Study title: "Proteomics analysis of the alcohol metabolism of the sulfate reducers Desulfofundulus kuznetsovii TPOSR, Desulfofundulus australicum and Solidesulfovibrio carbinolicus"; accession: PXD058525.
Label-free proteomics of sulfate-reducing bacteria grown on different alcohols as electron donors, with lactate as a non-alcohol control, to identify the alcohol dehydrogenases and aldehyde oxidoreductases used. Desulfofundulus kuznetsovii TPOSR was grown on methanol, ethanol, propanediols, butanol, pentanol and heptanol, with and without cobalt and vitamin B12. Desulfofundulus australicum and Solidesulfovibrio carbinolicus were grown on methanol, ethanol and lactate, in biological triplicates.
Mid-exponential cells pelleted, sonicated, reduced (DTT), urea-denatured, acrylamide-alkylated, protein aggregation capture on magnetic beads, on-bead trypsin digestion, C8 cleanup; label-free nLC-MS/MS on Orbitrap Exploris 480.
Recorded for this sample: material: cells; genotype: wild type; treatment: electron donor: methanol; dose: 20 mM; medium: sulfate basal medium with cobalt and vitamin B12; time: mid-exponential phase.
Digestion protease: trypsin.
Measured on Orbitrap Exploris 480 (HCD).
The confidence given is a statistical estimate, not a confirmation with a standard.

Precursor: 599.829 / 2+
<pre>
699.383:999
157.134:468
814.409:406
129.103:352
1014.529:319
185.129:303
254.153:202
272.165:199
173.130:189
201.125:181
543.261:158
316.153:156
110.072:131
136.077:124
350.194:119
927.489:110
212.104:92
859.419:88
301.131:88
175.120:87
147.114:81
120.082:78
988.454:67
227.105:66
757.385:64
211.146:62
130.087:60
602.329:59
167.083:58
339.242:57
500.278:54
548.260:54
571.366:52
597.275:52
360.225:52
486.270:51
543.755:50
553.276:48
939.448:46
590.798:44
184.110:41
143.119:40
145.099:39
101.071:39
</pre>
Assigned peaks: [(147.114, "y1"), (360.225, "y4"), (602.329, "y7"), (699.383, "y8"), (350.194, "y8++"), (814.409, "y9"), (927.489, "y10"), (1014.529, "y11"), (185.129, "b2"), (272.165, "b3"), (500.278, "b5"), (129.103, "y1-H2O"), (130.087, "y1-NH3"), (201.125, "y2-NH3"), (254.153, "b3-H2O"), (157.134, "a2"), (316.153, "internal SID")]
Best hit: ALSIDPGNAAAAK (99%)
Mods: none | Monoisotopic mass: 1197.6354 Da | Protein: Uncharacterized protein (C3Y92_02970, A0A4P6HH09) | Observed mass: 1197.643 Da | Order taken from the database: A1-L2, G7-A9